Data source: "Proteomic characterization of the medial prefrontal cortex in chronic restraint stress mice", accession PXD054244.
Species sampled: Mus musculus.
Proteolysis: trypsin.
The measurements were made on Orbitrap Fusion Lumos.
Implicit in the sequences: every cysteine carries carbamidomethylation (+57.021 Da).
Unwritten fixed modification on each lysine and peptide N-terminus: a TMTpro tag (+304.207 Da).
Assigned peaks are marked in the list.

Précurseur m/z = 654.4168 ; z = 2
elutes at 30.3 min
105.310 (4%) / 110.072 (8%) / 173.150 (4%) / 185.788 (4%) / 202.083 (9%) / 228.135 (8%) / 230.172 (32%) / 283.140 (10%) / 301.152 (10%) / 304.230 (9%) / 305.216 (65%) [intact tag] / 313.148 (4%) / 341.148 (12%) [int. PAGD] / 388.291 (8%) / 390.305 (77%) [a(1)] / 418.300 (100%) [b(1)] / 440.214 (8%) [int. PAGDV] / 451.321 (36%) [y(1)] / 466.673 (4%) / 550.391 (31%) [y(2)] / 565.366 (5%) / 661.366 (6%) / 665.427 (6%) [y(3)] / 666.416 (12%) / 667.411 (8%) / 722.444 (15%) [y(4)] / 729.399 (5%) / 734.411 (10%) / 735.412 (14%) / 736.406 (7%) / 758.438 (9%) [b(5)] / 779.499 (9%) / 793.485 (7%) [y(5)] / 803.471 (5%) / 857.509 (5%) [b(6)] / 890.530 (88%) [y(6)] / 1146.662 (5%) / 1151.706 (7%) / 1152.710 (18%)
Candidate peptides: {"IPAGDVK": "99%"}
Elemental formula: C47[13C]14H104N10[15N]4O16
Monoisotopic mass: 1306.8106 Da
Error: +6.5 ppm
Intensity explained: 67%
Cleavages seen: 6 of 6
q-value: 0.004
Protein match: Ubiquitin carboxyl-terminal hydrolase 32 (Usp32, F8VPZ3)
Species: Mus musculus
Precursor neutral mass: 1306.819 Da